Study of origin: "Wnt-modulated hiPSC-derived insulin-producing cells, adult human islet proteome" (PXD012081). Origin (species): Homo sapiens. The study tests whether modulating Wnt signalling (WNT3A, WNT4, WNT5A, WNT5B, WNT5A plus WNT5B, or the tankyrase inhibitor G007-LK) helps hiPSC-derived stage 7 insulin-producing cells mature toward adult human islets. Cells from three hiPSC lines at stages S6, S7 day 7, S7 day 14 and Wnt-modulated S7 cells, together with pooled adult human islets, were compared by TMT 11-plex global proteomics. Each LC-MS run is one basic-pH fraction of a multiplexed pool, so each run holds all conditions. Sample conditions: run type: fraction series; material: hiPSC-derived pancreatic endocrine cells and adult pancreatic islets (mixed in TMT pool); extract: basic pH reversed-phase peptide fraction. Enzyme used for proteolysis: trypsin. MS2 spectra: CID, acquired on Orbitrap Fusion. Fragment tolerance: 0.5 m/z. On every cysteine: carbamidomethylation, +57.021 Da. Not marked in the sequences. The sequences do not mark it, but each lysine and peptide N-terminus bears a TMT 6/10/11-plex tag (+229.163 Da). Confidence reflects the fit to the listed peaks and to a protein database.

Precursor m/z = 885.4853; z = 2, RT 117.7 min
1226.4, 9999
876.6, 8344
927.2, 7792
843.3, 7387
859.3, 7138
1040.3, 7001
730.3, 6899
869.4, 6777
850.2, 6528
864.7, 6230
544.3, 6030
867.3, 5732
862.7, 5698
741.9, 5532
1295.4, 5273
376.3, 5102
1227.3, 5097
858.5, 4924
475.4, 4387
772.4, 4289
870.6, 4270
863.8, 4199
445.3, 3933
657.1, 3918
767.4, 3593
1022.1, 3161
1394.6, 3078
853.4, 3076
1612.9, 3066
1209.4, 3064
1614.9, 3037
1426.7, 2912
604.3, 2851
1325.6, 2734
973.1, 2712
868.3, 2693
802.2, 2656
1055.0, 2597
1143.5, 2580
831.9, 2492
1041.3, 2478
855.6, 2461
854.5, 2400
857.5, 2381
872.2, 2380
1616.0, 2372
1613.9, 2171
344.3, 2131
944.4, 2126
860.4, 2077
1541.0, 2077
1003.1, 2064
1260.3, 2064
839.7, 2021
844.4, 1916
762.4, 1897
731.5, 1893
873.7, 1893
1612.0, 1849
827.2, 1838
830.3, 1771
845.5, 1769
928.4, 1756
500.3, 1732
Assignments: y1 +K 376.3, y2 +V 475.4, y3 +E 604.3, y4 +Y 767.4, y5 +C 927.2, y6 +L 1040.3, y7 +W 1226.4, y8 +V 1325.6, y9 +T 1426.7, b1 +N 344.3, b2 +T 445.3, b3 +V 544.3, b4 +W 730.3, b5 +L 843.3, b8 +CYE 1295.4, b9 +V 1394.6, parent-H2O^2 876.6, b4 isotope 731.5, b5 isotope 844.4, y5 isotope 928.4, y6 isotope 1041.3, y7 isotope 1227.3
Sequences that fit:
1. NTVWLCYEVK [confident]
Modifications: only the fixed ones
Formula: C76[13C]8H130N16[15N]2O21S
Mass error: -1.5 ppm
Intensity explained: 43%
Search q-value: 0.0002
Neutral mass: 1768.956 Da
Residues the ladder does not order: none